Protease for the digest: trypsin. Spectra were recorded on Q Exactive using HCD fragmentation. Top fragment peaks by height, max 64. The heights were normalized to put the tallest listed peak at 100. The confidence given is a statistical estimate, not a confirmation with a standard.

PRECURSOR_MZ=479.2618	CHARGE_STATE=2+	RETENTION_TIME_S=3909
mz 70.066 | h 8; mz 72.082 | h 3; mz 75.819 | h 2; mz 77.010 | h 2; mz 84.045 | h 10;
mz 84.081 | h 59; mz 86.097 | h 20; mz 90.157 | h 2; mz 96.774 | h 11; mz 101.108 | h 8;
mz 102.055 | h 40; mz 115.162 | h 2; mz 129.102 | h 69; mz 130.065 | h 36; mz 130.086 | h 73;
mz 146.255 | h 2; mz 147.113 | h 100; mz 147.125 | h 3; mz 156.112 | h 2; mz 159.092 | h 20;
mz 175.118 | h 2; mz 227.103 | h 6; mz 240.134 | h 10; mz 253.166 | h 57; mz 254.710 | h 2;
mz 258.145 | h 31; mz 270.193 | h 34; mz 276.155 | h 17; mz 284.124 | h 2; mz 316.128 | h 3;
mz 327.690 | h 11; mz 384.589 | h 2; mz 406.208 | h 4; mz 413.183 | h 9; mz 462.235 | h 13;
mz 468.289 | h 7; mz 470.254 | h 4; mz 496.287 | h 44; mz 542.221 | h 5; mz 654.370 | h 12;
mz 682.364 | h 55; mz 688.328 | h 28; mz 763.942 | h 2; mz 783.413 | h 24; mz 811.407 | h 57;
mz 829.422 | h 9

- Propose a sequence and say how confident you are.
  LRPEWEK
Certainty: 95%

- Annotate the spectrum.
  P immonium = 70.066, E-H2O immonium = 84.045, K-NH3 immonium = 84.081, L/I immonium = 86.097, K immonium = 101.108, E immonium = 102.055, y1-H2O = 129.102, y1-NH3 = 130.086, y1 = 147.113, W immonium = 159.092, internal-PE = 227.103, b4-NH3++ = 240.134, b2-NH3 = 253.166, y2-H2O = 258.145, b2 = 270.193, y2 = 276.155, internal-EW = 316.128, b6++ = 406.208, internal-PEW = 413.183, y3 = 462.235, a4 = 468.289, precursor-H2O++ = 470.254, b4 = 496.287, internal-PEWE = 542.221, a5 = 654.370, b5 = 682.364, y5 = 688.328, a6 = 783.413, b6 = 811.407

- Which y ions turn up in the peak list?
  y1, y2, y3 and y5.

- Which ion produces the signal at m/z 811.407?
  The peak at m/z 811.407 is b6: the first 6 residues (LRPEWE), charge 1+.

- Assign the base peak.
  Identity of m/z 147.113: y1 - the last residue (K), charge 1+.

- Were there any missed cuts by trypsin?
  Missed sites: 0.